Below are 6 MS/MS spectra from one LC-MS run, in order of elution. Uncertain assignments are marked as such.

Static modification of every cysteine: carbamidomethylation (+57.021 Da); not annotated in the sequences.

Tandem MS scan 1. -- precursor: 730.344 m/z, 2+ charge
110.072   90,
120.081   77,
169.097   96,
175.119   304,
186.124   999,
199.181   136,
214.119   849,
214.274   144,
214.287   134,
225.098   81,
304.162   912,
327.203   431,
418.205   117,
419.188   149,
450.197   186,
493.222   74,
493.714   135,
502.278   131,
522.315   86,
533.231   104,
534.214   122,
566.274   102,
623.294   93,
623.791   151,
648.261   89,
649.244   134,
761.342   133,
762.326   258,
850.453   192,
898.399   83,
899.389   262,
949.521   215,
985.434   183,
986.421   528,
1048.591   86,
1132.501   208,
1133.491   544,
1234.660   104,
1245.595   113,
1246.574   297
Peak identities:
175.119,y1
304.162,y2
419.188,y3
534.214,y4
649.244,y5
762.326,y6
899.389,y7
450.197,y7++
986.421,y8
493.714,y8++
1133.491,y9
1246.574,y10
623.791,y10++
214.119,b2
327.203,b3
186.124,a2
225.098,int(SH)
110.072,imm. H
120.081,imm. F
Assignment: NVLFSHLDDN[+0.9840]ER
Confidence: secure, 99%
Elemental formula: C62H94N18O23

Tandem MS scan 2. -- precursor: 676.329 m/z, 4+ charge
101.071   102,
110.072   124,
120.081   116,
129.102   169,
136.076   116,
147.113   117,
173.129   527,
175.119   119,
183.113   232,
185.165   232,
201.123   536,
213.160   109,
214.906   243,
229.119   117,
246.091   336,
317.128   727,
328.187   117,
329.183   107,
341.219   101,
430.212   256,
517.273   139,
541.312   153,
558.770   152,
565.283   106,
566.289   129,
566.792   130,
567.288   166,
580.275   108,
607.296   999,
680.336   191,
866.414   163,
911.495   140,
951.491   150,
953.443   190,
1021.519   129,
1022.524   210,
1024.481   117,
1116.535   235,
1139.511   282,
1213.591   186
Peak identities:
147.113,y1
1116.535,y10
558.770,y10++
1213.591,y11
607.296,y11++
229.119,b2
129.102,y1-H2O
201.123,a2
110.072,imm. H
136.076,imm. Y
Assignment: EVESLEKNM[+15.9949]AILDPPDADHLYSAK picked at isotope +1
Confidence: uncertain, 45%
Alternative assignments: EVESLEKN[+0.9840]M[+15.9949]AILDPPDADHLYSAK, outside chance, 15%; other, uncertain, 40%

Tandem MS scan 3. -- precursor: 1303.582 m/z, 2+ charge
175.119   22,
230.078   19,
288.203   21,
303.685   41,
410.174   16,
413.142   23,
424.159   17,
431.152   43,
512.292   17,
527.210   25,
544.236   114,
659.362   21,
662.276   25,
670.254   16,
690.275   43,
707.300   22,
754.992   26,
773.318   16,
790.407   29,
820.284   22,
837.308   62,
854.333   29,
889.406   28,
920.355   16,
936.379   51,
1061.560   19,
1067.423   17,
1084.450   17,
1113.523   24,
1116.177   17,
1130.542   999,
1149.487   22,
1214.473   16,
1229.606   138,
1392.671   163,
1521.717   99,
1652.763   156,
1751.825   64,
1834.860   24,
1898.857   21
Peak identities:
175.119,y1
288.203,y2
512.292,y4
659.362,y5
790.407,y6
1130.542,y10
1229.606,y11
1392.671,y12
1521.717,y13
1652.763,y14
1751.825,y15
1898.857,y16
230.078,b2
431.152,b4
544.236,b5
707.300,b6
854.333,b7
1084.450,b9
1113.523,y10-NH3
1834.860,y16-CH4SO
413.142,b4-H2O
527.210,b5-NH3
690.275,b6-NH3
837.308,b7-NH3
889.406,b8-CH4SO
936.379,b8-NH3
1067.423,b9-NH3
1149.487,b10-CH4SO
410.174,int(YM[+15.9949]V)
Assignment: DNSNLYM[+15.9949]VMEYVPGGEMFSHLR picked at isotope +1
Confidence: secure, 99%
Elemental formula: C113H169N29O36S3

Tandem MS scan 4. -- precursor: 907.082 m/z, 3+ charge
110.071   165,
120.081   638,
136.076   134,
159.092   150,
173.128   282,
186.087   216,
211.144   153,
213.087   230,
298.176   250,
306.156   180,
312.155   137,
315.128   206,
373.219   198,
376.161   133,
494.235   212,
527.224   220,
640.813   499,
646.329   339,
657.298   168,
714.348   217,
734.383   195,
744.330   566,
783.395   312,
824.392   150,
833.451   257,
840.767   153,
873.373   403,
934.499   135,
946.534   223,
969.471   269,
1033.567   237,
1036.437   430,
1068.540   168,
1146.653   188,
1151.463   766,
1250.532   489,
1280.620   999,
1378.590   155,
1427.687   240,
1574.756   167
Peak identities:
494.235,y3
657.298,y4
744.330,y5
873.373,y6
1036.437,y7
1151.463,y8
1250.532,y9
1378.590,y10
186.087,b2
315.128,b3
376.161,y2-NH3
211.144,int(PL)
213.087,int(PD)
298.176,int(PLS)
527.224,int(PDWQ)
120.081,imm. F
136.076,imm. Y
159.092,imm. W
Assignment: GQELAFPLSPDWQVDYESYTW[+31.9898]R
Confidence: probable, 85%
Alternative assignments: other, outside chance, 15%
Elemental formula: C125H171N29O40
Protein match: Elongation factor 1-gamma (EEF1G, P26641)

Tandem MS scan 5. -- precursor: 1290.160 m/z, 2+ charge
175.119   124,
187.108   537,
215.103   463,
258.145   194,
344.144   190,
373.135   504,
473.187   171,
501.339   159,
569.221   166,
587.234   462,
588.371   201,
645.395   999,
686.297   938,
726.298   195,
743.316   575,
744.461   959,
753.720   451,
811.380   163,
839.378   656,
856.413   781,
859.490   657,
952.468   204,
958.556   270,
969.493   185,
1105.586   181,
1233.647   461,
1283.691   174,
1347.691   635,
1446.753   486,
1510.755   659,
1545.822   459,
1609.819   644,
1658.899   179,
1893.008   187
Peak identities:
501.339,y4
588.371,y5
645.395,y6
744.461,y7
859.490,y8
958.556,y9
1105.586,y10
1233.647,y12
1347.691,y13
1510.755,y14
1609.819,y15
1893.008,y18
215.103,b2
344.144,b3
473.187,b4
587.234,b5
686.297,b6
743.316,b7
856.413,b8
969.493,b9
258.145,y2-NH3
1283.691,y13-CH4SO
1446.753,y14-CH4SO
1545.822,y15-CH4SO
1658.899,y16-CH4SO
569.221,b5-H2O
726.298,b7-NH3
839.378,b8-NH3
952.468,b9-NH3
187.108,a2
373.135,int(EEN)
Assignment: DVEENVGLIVYNGAM[+15.9949]VDVGSLLQK picked at isotope +1
Confidence: secure, 99%
Elemental formula: C112H184N28O39S
Protein match: Cell division cycle and apoptosis regulator protein 1 (CCAR1, Q8IX12)

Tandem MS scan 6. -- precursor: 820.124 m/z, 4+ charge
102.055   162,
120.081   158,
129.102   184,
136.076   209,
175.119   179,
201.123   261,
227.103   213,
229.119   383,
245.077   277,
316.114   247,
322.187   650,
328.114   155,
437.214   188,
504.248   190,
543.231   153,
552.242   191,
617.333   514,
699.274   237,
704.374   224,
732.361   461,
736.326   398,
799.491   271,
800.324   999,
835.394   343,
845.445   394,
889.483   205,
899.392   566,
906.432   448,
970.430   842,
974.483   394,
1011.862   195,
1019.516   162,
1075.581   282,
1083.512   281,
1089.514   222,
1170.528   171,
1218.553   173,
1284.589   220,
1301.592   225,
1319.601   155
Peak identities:
175.119,y1
322.187,y2
437.214,y3
552.242,y4
504.248,b4
617.333,b5
732.361,b6
845.445,b7
974.483,b8
1089.514,b9
1218.553,b10
1319.601,b11
1301.592,b11-H2O
316.114,int(DAE)
102.055,imm. E
120.081,imm. F
Assignment: KM[+15.9949]DLIDLEDETIDAEVMNSLAVTM[+31.9898]DDFR
Confidence: outside chance, 20%
Alternative assignments: KM[+15.9949]DLIDLEDETIDAEVM[+31.9898]NSLAVTMDDFR, outside chance, 15%; other, favoured, 65%

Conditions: Monoclonal antibodies were used to immunoprecipitate their target proteins from cell culture extracts, maize or zebrafish tissue lysates. The specific bands, identified by comparison with a negative antibody control on SDS-PAGE and Western blot, were excised and analysed by LC-MS/MS to identify the antigen. Proteins were cut into peptides with trypsin. Fragmented using HCD.